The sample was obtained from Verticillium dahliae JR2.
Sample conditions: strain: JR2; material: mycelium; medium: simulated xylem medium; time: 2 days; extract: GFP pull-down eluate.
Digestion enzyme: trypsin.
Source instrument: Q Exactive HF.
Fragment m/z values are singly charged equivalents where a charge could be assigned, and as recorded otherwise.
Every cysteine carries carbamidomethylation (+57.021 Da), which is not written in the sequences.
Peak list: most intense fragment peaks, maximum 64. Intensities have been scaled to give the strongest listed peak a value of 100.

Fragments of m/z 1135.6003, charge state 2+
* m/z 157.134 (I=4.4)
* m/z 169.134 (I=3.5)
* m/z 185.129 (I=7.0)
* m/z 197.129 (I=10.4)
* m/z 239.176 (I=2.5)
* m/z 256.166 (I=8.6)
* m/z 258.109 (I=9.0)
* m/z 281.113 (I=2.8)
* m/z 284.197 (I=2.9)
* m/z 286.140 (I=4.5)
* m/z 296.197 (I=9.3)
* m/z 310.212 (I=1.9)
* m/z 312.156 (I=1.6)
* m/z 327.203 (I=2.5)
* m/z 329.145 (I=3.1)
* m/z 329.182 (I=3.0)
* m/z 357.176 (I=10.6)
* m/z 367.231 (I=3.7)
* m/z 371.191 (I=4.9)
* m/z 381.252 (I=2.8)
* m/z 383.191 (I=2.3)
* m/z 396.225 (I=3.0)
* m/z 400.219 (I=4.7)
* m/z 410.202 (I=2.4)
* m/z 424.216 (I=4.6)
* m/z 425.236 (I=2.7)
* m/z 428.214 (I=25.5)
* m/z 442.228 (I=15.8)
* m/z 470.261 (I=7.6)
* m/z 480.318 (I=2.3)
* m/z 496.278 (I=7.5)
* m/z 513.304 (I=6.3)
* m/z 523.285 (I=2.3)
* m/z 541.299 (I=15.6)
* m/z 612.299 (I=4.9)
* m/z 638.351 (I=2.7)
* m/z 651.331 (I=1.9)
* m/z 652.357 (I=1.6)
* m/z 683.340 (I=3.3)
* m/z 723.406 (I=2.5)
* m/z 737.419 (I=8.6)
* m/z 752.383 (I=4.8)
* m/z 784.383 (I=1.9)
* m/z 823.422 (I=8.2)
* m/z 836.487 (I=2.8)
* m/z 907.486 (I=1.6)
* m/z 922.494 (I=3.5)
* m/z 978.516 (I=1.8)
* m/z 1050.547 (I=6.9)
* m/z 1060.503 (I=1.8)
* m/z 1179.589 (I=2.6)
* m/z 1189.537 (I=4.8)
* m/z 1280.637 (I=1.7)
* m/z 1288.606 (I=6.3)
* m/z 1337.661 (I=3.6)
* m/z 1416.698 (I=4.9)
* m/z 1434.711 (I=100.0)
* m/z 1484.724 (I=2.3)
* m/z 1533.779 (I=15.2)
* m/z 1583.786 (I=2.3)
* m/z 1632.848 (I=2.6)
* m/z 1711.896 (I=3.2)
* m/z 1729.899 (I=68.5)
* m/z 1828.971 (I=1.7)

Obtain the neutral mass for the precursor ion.
Applying (m/z − 1.00728) × 2 yields 2269.186 Da.

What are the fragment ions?
- 651.33: y5
- 752.38: y6
- 823.42: y7
- 922.49: y8
- 1050.55: y10
- 1179.59: y11
- 1280.64: y12
- 1337.66: y13
- 1434.71: y14
- 1533.78: y15
- 1632.85: y16
- 1729.90: y17
- 1828.97: y18
- 185.13: b2
- 256.17: b3
- 327.20: b4
- 442.23: b5
- 541.30: b6
- 638.35: b7
- 737.42: b8
- 836.49: b9
- 1416.70: y14-H2O
- 1711.90: y17-H2O
- 424.22: b5-H2O
- 523.29: b6-H2O
- 157.13: a2
- 513.30: a6
- 169.13: internal VP-CO
- 197.13: internal VP
- 258.11: internal AAD
- 286.14: internal ADV
- 296.20: internal VPV
- 312.16: internal DVP
- 357.18: internal AADV
- 371.19: internal IAAD
- 383.19: internal ADVP

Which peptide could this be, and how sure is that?
- AIAADVPVVPGTEGAVATFEEVK 0.99